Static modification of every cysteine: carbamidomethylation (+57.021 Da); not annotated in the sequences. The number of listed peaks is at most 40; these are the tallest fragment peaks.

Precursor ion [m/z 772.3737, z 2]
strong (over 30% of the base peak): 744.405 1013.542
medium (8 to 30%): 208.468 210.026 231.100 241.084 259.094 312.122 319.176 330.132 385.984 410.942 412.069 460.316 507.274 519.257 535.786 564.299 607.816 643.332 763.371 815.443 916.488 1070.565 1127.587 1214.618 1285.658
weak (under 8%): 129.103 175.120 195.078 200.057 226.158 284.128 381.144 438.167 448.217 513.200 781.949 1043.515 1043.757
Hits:
1) EEASGGPTAPKAESGR | 99%
Mods: none
Calculated mass: 1542.7274 Da
Bond coverage: 12 of 15
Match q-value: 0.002
Organism: Homo sapiens
Measured neutral mass: 1542.733 Da
Interpreted peaks: 175.120 = y1; 226.158 = internal PK; 231.100 = a2; 241.084 = b2-H2O; 259.094 = b2; 312.122 = b3-H2O; 319.176 = y3; 330.132 = b3; 448.217 = y4; 507.274 = y10++; 513.200 = b6-H2O; 519.257 = y5; 535.786 = y11++; 564.299 = y12++; 607.816 = y13++; 643.332 = y14++; 744.405 = y7; 763.371 = precursor-H2O++; 815.443 = y8; 916.488 = y9; 1013.542 = y10; 1070.565 = y11; 1127.587 = y12; 1214.618 = y13; 1285.658 = y14

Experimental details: This one is from Homo sapiens. Conditions of this sample: strain: HEK293; material: immunoprecipitated Myc-VASP gel band; genotype: overexpression of Myc-tagged human VASP; treatment: MG-132; dose: 10 µM; time: 1 h; extract: Myc immunoprecipitation. Cleavage enzyme: trypsin. Spectra from Q Exactive HF, fragmentation method HCD.